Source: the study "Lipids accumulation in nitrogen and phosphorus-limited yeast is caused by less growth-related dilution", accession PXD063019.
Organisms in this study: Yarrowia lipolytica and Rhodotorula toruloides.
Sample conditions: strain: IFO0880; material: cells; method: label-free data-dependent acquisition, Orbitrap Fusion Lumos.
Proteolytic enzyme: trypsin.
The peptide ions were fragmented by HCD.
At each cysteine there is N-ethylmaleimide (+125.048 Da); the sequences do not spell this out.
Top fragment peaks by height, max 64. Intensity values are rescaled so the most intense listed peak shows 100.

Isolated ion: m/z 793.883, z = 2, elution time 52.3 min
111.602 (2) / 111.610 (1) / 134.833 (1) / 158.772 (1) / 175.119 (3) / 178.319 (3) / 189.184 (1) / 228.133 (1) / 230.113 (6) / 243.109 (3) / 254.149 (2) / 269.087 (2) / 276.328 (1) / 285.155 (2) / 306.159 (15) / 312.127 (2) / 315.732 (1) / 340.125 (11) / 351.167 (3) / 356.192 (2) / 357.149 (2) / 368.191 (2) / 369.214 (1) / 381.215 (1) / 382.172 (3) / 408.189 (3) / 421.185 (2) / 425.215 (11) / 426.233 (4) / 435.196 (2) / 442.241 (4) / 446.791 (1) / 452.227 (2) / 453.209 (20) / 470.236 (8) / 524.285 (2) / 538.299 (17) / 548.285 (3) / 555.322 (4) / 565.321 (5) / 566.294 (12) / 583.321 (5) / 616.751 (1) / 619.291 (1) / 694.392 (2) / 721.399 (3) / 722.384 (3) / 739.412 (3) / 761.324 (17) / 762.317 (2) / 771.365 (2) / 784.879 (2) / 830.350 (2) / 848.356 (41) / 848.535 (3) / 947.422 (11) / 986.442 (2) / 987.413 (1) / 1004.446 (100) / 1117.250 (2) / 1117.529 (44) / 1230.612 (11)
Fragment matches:
175.12 y1 +R
306.16 y2 +M
421.19 y3 +D
761.32 y6 +PNE
848.36 y7 +S
947.42 y8 +V
1004.45 y9 +G
1117.53 y10 +I
1230.61 y11 +L
243.11 b4
357.15 b5 +N
470.24 b6 +L
583.32 b7 +I
739.41 b9 +GV
830.35 y7-H2O
986.44 y9-H2O
987.41 y9-NH3
340.13 b5-NH3
452.23 b6-H2O
453.21 b6-NH3
566.29 b7-NH3
721.40 b9-H2O
722.38 b9-NH3
442.24 a6
555.32 a7
784.88 p-H2O^2+
228.13 int(NL)
285.16 int(GNL)
356.19 int(AGNL)
Assignment: GGAGNLIGVSPNEDMR (firm, 99%)
Modified residues: none | Formula: C64H107N21O24S | Calculated mass: 1585.7519 Da | Backbone bonds with an ion: 10 of 15 | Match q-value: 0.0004 | Neutral mass: 1585.751 Da | Residues the ladder does not order: G1-G4, P11-E13